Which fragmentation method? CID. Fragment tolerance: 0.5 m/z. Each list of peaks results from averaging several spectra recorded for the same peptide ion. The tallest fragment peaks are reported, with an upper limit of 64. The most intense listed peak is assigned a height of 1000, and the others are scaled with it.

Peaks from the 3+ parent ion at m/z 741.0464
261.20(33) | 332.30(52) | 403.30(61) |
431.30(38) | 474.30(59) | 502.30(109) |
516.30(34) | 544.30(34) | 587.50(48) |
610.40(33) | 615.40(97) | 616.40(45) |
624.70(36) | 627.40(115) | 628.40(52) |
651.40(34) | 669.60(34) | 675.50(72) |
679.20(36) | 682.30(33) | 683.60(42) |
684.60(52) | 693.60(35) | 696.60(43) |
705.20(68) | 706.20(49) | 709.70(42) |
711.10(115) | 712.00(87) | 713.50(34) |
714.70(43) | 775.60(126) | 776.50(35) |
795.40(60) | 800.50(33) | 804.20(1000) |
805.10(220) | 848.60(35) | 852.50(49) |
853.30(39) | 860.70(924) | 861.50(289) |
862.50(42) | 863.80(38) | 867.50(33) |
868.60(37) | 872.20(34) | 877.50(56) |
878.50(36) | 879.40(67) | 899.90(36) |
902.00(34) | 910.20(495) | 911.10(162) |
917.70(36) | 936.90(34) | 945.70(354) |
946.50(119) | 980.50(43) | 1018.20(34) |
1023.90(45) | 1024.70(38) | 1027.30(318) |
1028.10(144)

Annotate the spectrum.
m/z 627.40: y(5)
m/z 877.50: y(7) +HL
m/z 675.50: y(11)^2
m/z 711.10: y(12)^2 +A
m/z 775.60: y(13)^2 +E
m/z 804.20: y(14)^2 +G
m/z 860.70: y(15)^2 +I
m/z 910.20: y(16)^2 +V
m/z 945.70: y(17)^2 +A
m/z 1027.30: y(18)^2 +Y
m/z 332.30: b(3) +APY
m/z 403.30: b(4) +A
m/z 502.30: b(5) +V
m/z 615.40: b(6) +I
m/z 628.40: y(5)+i
m/z 878.50: y(7)+i

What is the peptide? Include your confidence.
1) APYAVIGEATEELHLSLHDR [confident]

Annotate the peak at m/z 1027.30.
At m/z 1027.30: y(18)^2, corresponding to the last 18 residues (YAVIGEATEELHLSLHDR), charge 2+.

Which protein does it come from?
Phosphoribosylformylglycinamidine synthase (purL, P15254), residues 572 to 591.